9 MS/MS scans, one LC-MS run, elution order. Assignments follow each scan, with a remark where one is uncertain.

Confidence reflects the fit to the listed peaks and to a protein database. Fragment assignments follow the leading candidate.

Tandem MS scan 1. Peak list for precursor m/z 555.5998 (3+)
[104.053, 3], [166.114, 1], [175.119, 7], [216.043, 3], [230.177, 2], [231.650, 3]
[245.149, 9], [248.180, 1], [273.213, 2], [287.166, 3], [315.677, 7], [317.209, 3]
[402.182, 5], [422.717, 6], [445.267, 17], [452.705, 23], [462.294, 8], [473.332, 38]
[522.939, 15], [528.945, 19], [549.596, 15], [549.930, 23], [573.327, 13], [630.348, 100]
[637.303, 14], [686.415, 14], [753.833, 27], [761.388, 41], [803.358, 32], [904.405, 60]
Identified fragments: 104.053 is Imm-M | 166.114 is y2++ | 175.119 is y1 | 216.043 is Imm-Y(ph) | 245.149 is y4++ | 402.182 is y6++ | 445.267 is b2 | 452.705 is y7++ | 522.939 is precursor-H3PO4+++ | 549.596 is precursor-H2O+++ | 549.930 is precursor-NH3+++ | 573.327 is b3 | 630.348 is b4 | 761.388 is b5 | 803.358 is y6 | 904.405 is y7
Leading candidate: [TMT6plex]-SQQGMTAY[Phospho]GTRR (confident)

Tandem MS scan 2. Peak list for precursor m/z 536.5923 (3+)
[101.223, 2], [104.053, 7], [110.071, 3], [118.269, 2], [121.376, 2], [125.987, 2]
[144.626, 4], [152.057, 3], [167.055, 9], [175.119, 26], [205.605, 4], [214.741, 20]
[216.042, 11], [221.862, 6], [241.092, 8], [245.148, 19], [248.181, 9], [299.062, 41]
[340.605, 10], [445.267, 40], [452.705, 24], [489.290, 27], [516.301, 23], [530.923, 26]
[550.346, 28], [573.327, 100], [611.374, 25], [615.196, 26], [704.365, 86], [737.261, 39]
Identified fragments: 104.053 is Imm-M | 175.119 is y1 | 216.042 is Imm-Y(ph) | 245.148 is y4++ | 445.267 is b2 | 452.705 is y7++ | 489.290 is y4 | 516.301 is b3 | 530.923 is precursor-NH3+++ | 573.327 is b4 | 704.365 is b5
Leading candidate: [TMT6plex]-SQAGMTAY[Phospho]GTRR (fairly confident) / [TMT6plex]-SQAGMT[Phospho]AYGTRR (doubtful)

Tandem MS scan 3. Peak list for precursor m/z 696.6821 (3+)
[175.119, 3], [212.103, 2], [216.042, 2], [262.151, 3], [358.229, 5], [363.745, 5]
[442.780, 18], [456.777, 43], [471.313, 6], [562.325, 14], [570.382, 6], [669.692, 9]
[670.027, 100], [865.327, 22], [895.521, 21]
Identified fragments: 175.119 is y1 | 212.103 is internal-PN | 216.042 is Imm-Y(ph) | 262.151 is y2 | 358.229 is b1 | 363.745 is b4++ | 456.777 is b6++ | 471.313 is b2 | 562.325 is b8++ | 570.382 is b3 | 865.327 is y6 | 895.521 is b6-NH3
Leading candidate: [TMT6plex]-QLVRGEPNVSY[Phospho]IC[Carbamidomethyl]SR isolated at M+1 (fairly confident)

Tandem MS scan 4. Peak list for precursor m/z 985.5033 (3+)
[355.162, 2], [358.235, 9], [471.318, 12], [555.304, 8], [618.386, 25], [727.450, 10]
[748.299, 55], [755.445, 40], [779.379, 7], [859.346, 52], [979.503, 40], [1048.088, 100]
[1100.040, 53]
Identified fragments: 355.162 is internal-PEQ | 358.235 is b1 | 471.318 is b2 | 555.304 is b7++ | 618.386 is b3 | 727.450 is a4 | 755.445 is b4 | 779.379 is y18+++ | 859.346 is y7 | 979.503 is precursor-NH3+++ | 1048.088 is b14++ | 1100.040 is y17++
Leading candidate: [TMT6plex]-QLFHPEQLITGK[TMT6plex]EDAANNY[Phospho]AR isolated at M+1 (fairly confident)

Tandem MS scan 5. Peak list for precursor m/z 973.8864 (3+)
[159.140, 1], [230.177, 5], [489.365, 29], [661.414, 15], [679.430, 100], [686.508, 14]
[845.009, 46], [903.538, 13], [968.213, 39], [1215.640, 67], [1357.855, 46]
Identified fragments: 489.365 is y2 | 661.414 is y4 | 679.430 is y8++ | 686.508 is b2 | 845.009 is y11++ | 903.538 is y6 | 1215.640 is b15++ | 1357.855 is y8
Leading candidate: [TMT6plex]-VK[TMT6plex]GEY[Phospho]DMTVPK[TMT6plex]LEGDLK[TMT6plex] isolated at M+1 (fairly confident)

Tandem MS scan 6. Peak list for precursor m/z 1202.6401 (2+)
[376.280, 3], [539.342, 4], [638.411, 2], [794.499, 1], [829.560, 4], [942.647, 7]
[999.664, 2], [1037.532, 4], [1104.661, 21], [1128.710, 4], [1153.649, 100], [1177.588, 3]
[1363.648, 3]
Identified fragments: 376.280 is y1 | 539.342 is y2 | 638.411 is y3 | 794.499 is y5 | 829.560 is b3 | 942.647 is b4 | 999.664 is b5 | 1037.532 is y6 | 1128.710 is b6 | 1177.588 is y8-H3PO4 | 1363.648 is y10-H3PO4
Leading candidate: [TMT6plex]-IEK[TMT6plex]IGEGT[Phospho]Y[Phospho]GVVYK[TMT6plex] isolated at M+1 (confident)

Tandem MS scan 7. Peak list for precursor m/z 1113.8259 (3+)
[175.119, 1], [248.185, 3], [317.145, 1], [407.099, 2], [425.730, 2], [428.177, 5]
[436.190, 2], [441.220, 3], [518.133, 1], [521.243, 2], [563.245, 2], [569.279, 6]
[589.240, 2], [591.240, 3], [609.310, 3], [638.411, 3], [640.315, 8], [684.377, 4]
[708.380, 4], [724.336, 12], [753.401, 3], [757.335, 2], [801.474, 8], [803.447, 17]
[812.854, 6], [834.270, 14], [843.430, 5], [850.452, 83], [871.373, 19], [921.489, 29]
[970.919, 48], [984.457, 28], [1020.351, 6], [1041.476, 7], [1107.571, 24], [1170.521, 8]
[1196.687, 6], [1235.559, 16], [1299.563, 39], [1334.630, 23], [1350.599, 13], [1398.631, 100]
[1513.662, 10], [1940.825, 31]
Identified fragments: 175.119 is y1 | 407.099 is internal-YY[Phospho] | 425.730 is y7++ | 428.177 is internal-PSDQ | 441.220 is y3 | 569.279 is y4 | 591.240 is internal-PSDQY | 609.310 is b3 | 640.315 is y5 | 724.336 is b4 | 753.401 is y6 | 757.335 is y11++ | 812.854 is y12-NH3++ | 834.270 is internal-PSDQYY[Phospho] | 850.452 is y7 | 871.373 is b5 | 921.489 is y8 | 970.919 is y15++ | 984.457 is b6 | 1041.476 is b7 | 1107.571 is y9 | 1170.521 is b8 | 1235.559 is b9-CH4SO | 1299.563 is b9 | 1334.630 is b10-CH4SO | 1350.599 is y10 | 1398.631 is b10 | 1513.662 is y11 | 1940.825 is y15
Leading candidate: [TMT6plex]-SYEDM[Oxidation]IGEEVPSDQYY[Phospho]WAPLAQHER isolated at M+1 (fairly confident) / [TMT6plex]-SYEDM[Oxidation]IGEEVPSDQY[Phospho]YWAPLAQHER isolated at M+1 (doubtful)

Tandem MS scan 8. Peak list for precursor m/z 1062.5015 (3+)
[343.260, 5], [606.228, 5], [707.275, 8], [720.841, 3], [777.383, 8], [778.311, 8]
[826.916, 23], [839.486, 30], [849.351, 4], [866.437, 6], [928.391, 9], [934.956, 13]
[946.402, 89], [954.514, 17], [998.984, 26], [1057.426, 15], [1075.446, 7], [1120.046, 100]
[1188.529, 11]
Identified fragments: 606.228 is y4 | 707.275 is y5 | 720.841 is b11++ | 777.383 is b12++ | 778.311 is y6 | 826.916 is b13++ | 839.486 is b7 | 849.351 is y7 | 928.391 is y8-H2O | 934.956 is b15++ | 946.402 is y8 | 954.514 is b8 | 998.984 is b16++ | 1057.426 is y9-H2O | 1075.446 is y9 | 1120.046 is b18++ | 1188.529 is y10
Leading candidate: [TMT6plex]-LGPGGLDDRY[Phospho]SLVSEQLEPAATSTY[Phospho]R isolated at M+1 (fairly confident)

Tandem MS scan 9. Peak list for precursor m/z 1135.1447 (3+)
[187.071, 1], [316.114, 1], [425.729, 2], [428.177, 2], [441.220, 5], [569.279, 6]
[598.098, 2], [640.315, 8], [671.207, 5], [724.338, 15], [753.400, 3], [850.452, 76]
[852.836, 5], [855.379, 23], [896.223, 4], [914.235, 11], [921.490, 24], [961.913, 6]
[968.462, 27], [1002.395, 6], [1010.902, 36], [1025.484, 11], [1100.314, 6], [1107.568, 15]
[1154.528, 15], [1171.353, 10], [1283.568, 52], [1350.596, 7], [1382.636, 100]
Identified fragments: 187.071 is internal-GE | 316.114 is internal-GEE | 425.729 is y7++ | 441.220 is y3 | 569.279 is y4 | 640.315 is y5 | 671.207 is internal-PS[Phospho]DQY | 724.338 is b4 | 753.400 is y6 | 850.452 is y7 | 855.379 is b5 | 914.235 is internal-PS[Phospho]DQYY[Phospho] | 921.490 is y8 | 961.913 is y15-H3PO4++ | 968.462 is b6 | 1002.395 is y15-NH3++ | 1010.902 is y15++ | 1025.484 is b7 | 1107.568 is y9 | 1154.528 is b8 | 1283.568 is b9 | 1350.596 is y10 | 1382.636 is b10
Leading candidate: [TMT6plex]-SYEDMIGEEVPS[Phospho]DQYY[Phospho]WAPLAQHER isolated at M+1 (tentative) / [TMT6plex]-SYEDMIGEEVPSDQY[Phospho]Y[Phospho]WAPLAQHER isolated at M+1 (doubtful) / [TMT6plex]-SYEDMIGEEVPS[Phospho]DQY[Phospho]YWAPLAQHER isolated at M+1 (doubtful)

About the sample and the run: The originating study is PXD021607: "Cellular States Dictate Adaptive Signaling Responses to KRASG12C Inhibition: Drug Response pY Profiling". The material is from Homo sapiens. Sample conditions: material: KRAS G12C lung cancer cell lines; genotype: KRAS G12C; extract: phosphotyrosine peptide enrichment (anti-pY-1000 and IMAC). Cleaved with trypsin. The mass spectrometer was Q Exactive.